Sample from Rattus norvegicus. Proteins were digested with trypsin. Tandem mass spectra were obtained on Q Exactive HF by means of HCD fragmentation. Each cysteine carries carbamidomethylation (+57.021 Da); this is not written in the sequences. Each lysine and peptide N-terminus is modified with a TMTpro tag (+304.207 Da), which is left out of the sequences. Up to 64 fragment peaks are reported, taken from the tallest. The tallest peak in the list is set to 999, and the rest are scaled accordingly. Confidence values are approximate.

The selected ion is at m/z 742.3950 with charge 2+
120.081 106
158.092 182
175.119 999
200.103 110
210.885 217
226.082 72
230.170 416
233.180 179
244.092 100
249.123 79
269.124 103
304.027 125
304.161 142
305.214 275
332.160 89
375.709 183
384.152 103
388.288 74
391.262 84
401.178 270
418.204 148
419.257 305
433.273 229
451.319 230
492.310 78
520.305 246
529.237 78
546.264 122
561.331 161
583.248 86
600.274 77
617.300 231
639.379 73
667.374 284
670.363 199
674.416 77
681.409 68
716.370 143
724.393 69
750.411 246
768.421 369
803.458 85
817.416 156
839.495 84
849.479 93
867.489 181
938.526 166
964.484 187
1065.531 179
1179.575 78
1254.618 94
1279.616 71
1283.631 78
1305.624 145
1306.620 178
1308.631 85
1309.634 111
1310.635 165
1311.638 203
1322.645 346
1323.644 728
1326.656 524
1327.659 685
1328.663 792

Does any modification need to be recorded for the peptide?
No reportable modification.

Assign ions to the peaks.
175.12 -> y1, 768.42 -> b4, 419.26 -> b1, 667.37 -> b3, 305.21 -> intact tag, 401.18 -> y3-NH3, 520.31 -> b2, 750.41 -> b4-H2O, 617.30 -> y5, 964.48 -> y8, 158.09 -> y1-NH3, 867.49 -> b5, 1065.53 -> y9, 938.53 -> b6, 817.42 -> y7, 418.20 -> y3, 716.37 -> y6, 304.16 -> y2, 546.26 -> y4, 200.10 -> int. AQ, 120.08 -> Imm-F, 244.09 -> int. NE, 849.48 -> b5-H2O, 391.26 -> a1, 839.50 -> a5, 249.12 -> int. TF, 492.31 -> a2, 529.24 -> y4-NH3, 600.27 -> y5-NH3, 639.38 -> a3, 226.08 -> int. NE-H2O

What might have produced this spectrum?
NTFTVAQNER, 99%

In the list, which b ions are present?
b1, b2, b3, b4, b5 and b6.

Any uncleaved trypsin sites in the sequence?
No site was missed.

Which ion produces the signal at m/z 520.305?
The signal at m/z 520.305 corresponds to b2, namely the first 2 residues (NT), charge 1+.